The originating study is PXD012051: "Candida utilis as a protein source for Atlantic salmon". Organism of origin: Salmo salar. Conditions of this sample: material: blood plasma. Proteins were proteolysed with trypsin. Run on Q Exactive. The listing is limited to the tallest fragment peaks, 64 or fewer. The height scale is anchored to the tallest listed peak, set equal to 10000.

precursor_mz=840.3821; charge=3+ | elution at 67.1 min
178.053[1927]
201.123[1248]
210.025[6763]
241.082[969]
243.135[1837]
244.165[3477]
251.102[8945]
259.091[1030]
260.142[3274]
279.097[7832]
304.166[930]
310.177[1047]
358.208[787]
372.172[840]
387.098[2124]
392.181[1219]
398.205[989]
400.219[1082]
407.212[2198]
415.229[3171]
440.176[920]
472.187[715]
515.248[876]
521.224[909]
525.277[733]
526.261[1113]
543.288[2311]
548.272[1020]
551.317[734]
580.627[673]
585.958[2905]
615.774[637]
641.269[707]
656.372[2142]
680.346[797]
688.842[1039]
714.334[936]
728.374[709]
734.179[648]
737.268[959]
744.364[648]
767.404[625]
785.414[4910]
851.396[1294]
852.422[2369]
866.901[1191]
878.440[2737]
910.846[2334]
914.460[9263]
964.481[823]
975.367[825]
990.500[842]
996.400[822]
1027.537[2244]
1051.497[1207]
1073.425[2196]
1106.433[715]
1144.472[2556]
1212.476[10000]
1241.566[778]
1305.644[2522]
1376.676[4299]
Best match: MKFSDEEEFPDLSLHNNHMAK - 0.90
Modified residues: none
Chemical formula: C109H163N29O36S2
Monoisotopic mass: 2518.1257 Da
Matched intensity: 13%
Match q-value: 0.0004
Protein's organism: Salmo salar
Labelled peaks: [(714.33, "y6"), (851.40, "y7"), (964.48, "y8"), (526.26, "y9(2+)"), (1376.68, "y12"), (688.84, "y12(2+)"), (260.14, "b2"), (407.21, "b3"), (996.40, "b8"), (201.12, "y2-NH3")]